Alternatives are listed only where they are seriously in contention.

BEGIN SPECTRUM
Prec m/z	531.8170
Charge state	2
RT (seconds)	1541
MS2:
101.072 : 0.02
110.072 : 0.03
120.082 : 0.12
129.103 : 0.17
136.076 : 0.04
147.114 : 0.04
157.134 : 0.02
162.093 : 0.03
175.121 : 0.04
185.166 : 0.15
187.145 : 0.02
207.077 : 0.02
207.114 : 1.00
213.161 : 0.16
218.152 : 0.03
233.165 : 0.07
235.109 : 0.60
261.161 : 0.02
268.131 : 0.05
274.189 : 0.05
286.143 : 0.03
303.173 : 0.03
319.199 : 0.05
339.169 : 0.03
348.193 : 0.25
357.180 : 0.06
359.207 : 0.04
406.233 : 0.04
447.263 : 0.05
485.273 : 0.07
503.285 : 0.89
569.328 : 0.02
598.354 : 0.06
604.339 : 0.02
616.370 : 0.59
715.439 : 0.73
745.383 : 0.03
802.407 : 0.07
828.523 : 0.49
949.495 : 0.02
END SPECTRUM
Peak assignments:
147.11,y1 +K
218.15,y2 +A
319.20,y3 +T
406.23,y4 +S
503.29,y5 +P
616.37,y6 +L
715.44,y7 +V
828.52,y8 +I
235.11,b2 +SF
348.19,b3 +I
447.26,b4 +V
129.10,y1-H2O
485.27,y5-H2O
598.35,y6-H2O
207.11,a2
185.17,int(IV-CO)
213.16,int(IV)
233.17,int(FI-CO)
261.16,int(FI)
268.13,int(PST-H2O)
286.14,int(PST)
357.18,int(PSTA)
120.08,immonium F
Candidate: SFIVLPSTAK
Probability: 0.99
Alternatives: none
Mods: none; Formula: C50H83N11O14; Calculated mass: 1061.6121 Da; Mass error: +6.9 ppm; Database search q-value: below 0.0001

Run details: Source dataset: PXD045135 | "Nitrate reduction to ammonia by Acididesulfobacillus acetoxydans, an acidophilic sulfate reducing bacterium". The sample originates from Acididesulfobacillus acetoxydans. Experimental condition: strain: DSM 29876; material: cells; medium: anoxic basal medium with glycerol and yeast extract; time: mid-exponential phase; treatment: sulfate as electron acceptor (20 mM sulfate). The peptides result from digestion with trypsin. The mass spectrometer used was Orbitrap Exploris 480, with HCD as the fragmentation method.